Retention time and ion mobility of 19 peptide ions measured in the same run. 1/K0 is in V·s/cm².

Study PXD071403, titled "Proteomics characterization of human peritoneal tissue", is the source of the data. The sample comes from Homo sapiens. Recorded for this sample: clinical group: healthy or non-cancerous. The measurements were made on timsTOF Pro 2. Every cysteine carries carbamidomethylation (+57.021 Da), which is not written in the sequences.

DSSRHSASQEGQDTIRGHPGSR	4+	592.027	5.3	0.843
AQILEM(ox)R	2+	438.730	11.5	0.769
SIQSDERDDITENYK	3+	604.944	20.8	0.807
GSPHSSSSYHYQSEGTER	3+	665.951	5.7	0.850
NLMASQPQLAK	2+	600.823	24.9	0.932
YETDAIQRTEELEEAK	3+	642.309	35.1	0.861
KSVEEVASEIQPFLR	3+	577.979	62.6	0.854
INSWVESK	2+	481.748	18.4	0.782
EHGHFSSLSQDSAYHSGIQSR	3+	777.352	16.1	0.942
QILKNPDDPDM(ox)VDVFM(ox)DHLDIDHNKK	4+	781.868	42.1	0.888
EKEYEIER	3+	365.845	8.2	0.708
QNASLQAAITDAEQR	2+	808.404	46.1	1.033
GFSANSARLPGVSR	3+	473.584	27.0	0.755
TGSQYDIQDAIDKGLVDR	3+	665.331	55.7	0.854
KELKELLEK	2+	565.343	16.0	0.902
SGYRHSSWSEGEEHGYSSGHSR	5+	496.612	7.3	0.820
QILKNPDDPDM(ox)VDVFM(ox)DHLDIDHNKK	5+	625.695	42.0	0.888
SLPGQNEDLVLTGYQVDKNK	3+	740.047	44.5	0.978
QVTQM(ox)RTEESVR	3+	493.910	5.1	0.778